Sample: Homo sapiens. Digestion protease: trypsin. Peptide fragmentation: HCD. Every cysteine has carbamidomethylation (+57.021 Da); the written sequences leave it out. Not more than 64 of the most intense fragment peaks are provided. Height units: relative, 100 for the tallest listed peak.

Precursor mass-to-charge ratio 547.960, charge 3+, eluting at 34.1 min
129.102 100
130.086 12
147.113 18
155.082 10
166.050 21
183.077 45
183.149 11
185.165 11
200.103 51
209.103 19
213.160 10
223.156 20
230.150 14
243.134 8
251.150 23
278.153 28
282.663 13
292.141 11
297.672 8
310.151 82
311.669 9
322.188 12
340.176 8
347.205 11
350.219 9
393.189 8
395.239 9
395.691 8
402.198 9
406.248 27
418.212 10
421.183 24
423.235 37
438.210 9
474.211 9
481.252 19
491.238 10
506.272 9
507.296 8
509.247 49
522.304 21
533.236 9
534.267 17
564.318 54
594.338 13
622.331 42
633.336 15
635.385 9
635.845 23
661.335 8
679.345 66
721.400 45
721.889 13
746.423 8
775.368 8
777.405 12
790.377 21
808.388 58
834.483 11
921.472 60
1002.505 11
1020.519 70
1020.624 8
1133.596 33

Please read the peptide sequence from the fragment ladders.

Neutral mass 1640.858 Da (precursor m/z 547.960, 3+).

y series, C-terminal end first, starting from the mass of water plus a proton (19.018):
y1 147.113: +128.095 = K
y2 278.153: +131.040 = M
y3 406.248: +128.095 = K
y4 507.296: +101.048 = T
y5 564.318: +57.022 = G
y6 679.345: +115.027 = D
y7 808.388: +129.043 = E
y8 921.472: +113.084 = L/I
Interval from the last y ion to the full peptide (MH+): 720.39 = a gap, not read here

b series from the N-terminal end, starting value H+ (1.007):
b2 200.103: +199.096 = tentatively A + Q, order unknown
b ion 509.247: +309.144 = a gap, not read here
b ion 622.331: +113.084 = L/I
b ion 721.400: +99.069 = V
b ion 834.483: +113.083 = L/I

Result: {199.096}{309.144}LVLEDGTKMK, incomplete where a mass is shown. Leu and Ile weigh the same, so both are written L.

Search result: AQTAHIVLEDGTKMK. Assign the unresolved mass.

199.096 = AQ (calculated 199.096)
309.144 = TAH (calculated 309.144)
Calculated mass 1640.856 Da; observed 1640.858 Da.

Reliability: firm
Fragment assignments: y(1)-H2O+ (129.102) | int. TAH (310.151) | y(6)+ (679.345) | y(8)+ (921.472) | y(7)+ (808.388) | y(5)+ (564.318) | b(2)+ (200.103) | b(5)+ (509.247) | b(7)+ (721.400) | b(2)-NH3+ (183.077) | b(6)+ (622.331) | int. TAHI (423.235) | y(2)+ (278.153) | y(3)+ (406.248) | y(11)++ (635.845) | int. HI (251.150) | y(7)-H2O+ (790.377) | int. HI-CO (223.156) | int. AH (209.103) | a(5)+ (481.252) | y(1)+ (147.113) | int. TK (230.150) | y(13)++ (721.889) | y(5)++ (282.663) | a(6)+ (594.338) | y(1)-NH3+ (130.086) | y(14)-NH3++ (777.405) | int. AHI (322.188) | int. TAH-H2O (292.141) | b(8)+ (834.483) | int. IV-CO (185.165) | int. IV (213.160) | b(5)-H2O+ (491.238) | int. GTKM (418.212) | int. HIV (350.219) | b(6)++ (311.669) | int. DGTK (402.198) | int. QTAH (438.210) | y(7)-H2O++ (395.691) | y(6)-H2O+ (661.335) | int. LE (243.134) | y(6)++ (340.176) | y(4)+ (507.296)